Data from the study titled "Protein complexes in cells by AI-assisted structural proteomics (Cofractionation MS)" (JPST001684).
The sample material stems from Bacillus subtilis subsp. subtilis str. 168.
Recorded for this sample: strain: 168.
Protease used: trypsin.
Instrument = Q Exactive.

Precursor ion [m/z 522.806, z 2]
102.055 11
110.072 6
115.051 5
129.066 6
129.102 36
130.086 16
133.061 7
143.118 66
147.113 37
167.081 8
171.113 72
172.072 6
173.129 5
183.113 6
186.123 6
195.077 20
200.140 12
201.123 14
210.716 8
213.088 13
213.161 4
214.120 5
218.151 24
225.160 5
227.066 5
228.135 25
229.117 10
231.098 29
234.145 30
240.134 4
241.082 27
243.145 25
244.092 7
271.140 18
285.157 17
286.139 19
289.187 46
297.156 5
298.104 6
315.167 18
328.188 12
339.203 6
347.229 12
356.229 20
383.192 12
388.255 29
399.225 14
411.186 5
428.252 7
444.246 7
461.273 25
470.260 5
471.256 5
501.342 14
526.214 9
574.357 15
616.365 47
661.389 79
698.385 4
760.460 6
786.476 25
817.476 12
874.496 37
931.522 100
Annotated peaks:
m/z 115.051: internal GG
m/z 129.102: y1-H2O
m/z 130.086: y1-NH3
m/z 143.118: a2
m/z 147.113: y1
m/z 171.113: b2
m/z 172.072: internal GGG
m/z 173.129: internal SL-CO
m/z 183.113: internal SL-H2O
m/z 200.140: a3
m/z 201.123: internal SL
m/z 214.120: internal GGV
m/z 228.135: b3
m/z 234.145: y2
m/z 271.140: internal GGGV
m/z 285.157: b4
m/z 297.156: internal SLN-H2O
m/z 315.167: internal SLN
m/z 347.229: y3
m/z 428.252: internal SLNL
m/z 444.246: y4-NH3
m/z 461.273: y4
m/z 471.256: b6
m/z 574.357: y5
m/z 661.389: y6
m/z 698.385: b8
m/z 760.460: y7
m/z 817.476: y8
m/z 874.496: y9
m/z 931.522: y10
Likeliest peptide: LGGGVSLNLSK (0.99)
Modifications: none; Chemical formula: C45H81N13O15; Theoretical neutral mass: 1043.5975 Da; Explained intensity: 59%; Bond coverage: 10 of 10; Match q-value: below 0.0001; Source protein: Ribonucleoside-diphosphate reductase subunit alpha (nrdE, P50620); Residues: 195-205; Observed mass: 1043.597 Da; Residues whose order the peaks leave open: none